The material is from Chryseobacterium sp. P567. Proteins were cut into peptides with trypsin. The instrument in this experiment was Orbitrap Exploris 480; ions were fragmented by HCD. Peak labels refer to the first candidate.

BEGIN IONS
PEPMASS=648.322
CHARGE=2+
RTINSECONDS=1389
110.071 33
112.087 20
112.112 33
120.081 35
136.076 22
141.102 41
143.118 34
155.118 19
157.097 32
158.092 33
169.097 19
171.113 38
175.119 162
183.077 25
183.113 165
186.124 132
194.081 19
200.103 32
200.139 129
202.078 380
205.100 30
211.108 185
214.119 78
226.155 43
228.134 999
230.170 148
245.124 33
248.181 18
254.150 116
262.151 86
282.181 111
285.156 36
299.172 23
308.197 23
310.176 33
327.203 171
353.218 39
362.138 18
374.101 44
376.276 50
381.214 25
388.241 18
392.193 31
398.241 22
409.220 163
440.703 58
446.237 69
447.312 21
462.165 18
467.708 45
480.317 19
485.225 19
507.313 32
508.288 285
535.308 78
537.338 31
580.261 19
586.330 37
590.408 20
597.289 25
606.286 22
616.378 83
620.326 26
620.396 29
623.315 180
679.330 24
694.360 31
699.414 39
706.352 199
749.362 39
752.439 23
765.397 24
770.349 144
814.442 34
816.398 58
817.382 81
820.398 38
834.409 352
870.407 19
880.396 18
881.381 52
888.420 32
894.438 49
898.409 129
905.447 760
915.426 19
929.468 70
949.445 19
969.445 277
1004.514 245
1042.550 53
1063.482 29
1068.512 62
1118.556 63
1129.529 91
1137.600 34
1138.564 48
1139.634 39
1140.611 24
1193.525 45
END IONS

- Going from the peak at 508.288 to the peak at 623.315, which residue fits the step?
  With a residue mass of 115.027, aspartate (D) matches the gap of 115.027.

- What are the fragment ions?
  y1 = 175.12; y2 = 262.15; y3 = 409.22; y4 = 508.29; y5 = 623.32; y6 = 770.35; y7 = 898.41; y8 = 969.45; y8^2+ = 485.23; y9 = 1068.51; b2 = 228.13; b3 = 327.20; b4 = 398.24; y1-NH3 = 158.09; y2-NH3 = 245.12; y3-NH3 = 392.19; y5-NH3 = 606.29; y6-CH4SO = 706.35; y7-CH4SO = 834.41; y7-H2O = 880.40; y7-NH3 = 881.38; y7-H2O^2+ = 440.70; y8-CH4SO = 905.45; y9-CH4SO = 1004.51; y10-CH4SO = 1118.56; b2-NH3 = 211.11; b3-NH3 = 310.18; b4-NH3 = 381.21; b8-NH3 = 870.41; a2 = 200.14; int. VA-CO = 143.12; int. VA = 171.11; int. NV-CO = 186.12; int. AQ = 200.10; int. NV = 214.12; int. NVA = 285.16; int. VAQ = 299.17; int. M[Oxidation]DV = 362.14; int. AQM[Oxidation]D = 462.17; imm R-NH3 = 112.09; imm F = 120.08

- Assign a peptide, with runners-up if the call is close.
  {"LNVAQM[Oxidation]DVFSR": "very strong"}

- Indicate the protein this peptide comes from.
  ATP-dependent Clp protease proteolytic subunit (clpP, A0A0N0ZYY9, Chryseobacterium indologenes), residues 44 to 54; the same sequence is also encoded elsewhere (other genes: 1).